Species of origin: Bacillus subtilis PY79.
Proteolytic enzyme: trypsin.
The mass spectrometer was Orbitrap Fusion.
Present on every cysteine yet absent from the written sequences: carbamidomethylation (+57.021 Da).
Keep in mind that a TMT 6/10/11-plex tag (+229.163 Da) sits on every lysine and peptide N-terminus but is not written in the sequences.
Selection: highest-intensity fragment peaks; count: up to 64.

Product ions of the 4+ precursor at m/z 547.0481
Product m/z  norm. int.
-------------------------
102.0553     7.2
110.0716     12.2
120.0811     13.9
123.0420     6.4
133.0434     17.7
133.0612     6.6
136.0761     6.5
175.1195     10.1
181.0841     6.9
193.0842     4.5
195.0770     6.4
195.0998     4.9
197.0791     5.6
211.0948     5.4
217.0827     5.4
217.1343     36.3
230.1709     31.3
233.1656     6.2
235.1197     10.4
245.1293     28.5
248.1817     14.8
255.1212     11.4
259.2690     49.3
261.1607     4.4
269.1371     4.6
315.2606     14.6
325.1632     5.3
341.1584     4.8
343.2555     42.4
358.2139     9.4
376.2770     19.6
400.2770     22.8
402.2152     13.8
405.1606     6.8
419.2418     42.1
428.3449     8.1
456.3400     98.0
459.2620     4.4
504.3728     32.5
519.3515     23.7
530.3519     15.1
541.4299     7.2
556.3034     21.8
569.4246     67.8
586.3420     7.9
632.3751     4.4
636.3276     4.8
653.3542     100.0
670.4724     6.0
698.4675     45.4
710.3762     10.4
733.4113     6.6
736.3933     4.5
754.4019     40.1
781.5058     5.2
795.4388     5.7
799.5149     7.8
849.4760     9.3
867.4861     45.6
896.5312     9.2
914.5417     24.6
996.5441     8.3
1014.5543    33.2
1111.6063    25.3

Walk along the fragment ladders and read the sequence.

The neutral mass calculated from the precursor m/z 547.0481 and charge 4+ is 2184.163 Da.

y ladder as read from the C-terminus, with water plus a proton (19.018) as the base:
y1 175.1195: +156.1017 = R
y3 419.2418: +244.1223 = a gap that may be F + P, or L/I + M (this step gives no order)
y4 556.3034: +137.0616 = H
y5 653.3542: +97.0508 = P
y6 754.4019: +101.0477 = T
y7 867.4861: +113.0842 = L/I
y8 1014.5543: +147.0682 = F
y9 1111.6063: +97.0520 = P
The last y ion falls 1073.56 short of MH+, which corresponds to residues not identified by this step

Stepping through the b ions from the N-terminus, beginning from a proton (1.007):
b1 343.2555: +342.2482 = L/I with the terminal +229.16
b2 456.3400: +113.0845 = L/I
b3 569.4246: +113.0846 = L/I
b4 698.4675: +129.0429 = E
b5 799.5149: +101.0474 = T
b6 914.5417: +115.0268 = D

Across the two ladders, b 914.5417 to the complement of y 1111.6063: 160.03 = C(+57.02)

The steps fix LLLETDCPFLTPH<gap 244.1223>R, where a mass stands for residues that they leave open. L stands for leucine or isoleucine, which have the same mass.

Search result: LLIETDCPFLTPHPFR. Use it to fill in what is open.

244.1223 Da is PF, whose residues add up to 244.121.
Peptide mass: 2184.160 Da (calculated).

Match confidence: high
Peak assignments: y1 = 175.1195, y3 = 419.2418, y4 = 556.3034, y5 = 653.3542, y6 = 754.4019, y7 = 867.4861, y8 = 1014.5543, y9 = 1111.6063, y10++ = 636.3276, b1 = 343.2555, b2 = 456.3400, b3 = 569.4246, b4 = 698.4675, b5 = 799.5149, b6 = 914.5417, y3-NH3 = 402.2152, y6-H2O = 736.3933, y7-H2O = 849.4760, y8-H2O = 996.5441, b5-H2O = 781.5058, b6-H2O = 896.5312, a1 = 315.2606, a2 = 428.3449, a3 = 541.4299, a4 = 670.4724, int. TD = 217.0827, int. PF-CO = 217.1343, int. FL-CO = 233.1656, int. PH = 235.1197, int. PF = 245.1293, int. FL = 261.1607, int. PFL = 358.2139, int. CPF = 405.1606, int. PFLT = 459.2620, immonium E = 102.0553, immonium H = 110.0716, immonium F = 120.0811, immonium C(cam) = 133.0434, cleaved tag = 230.1709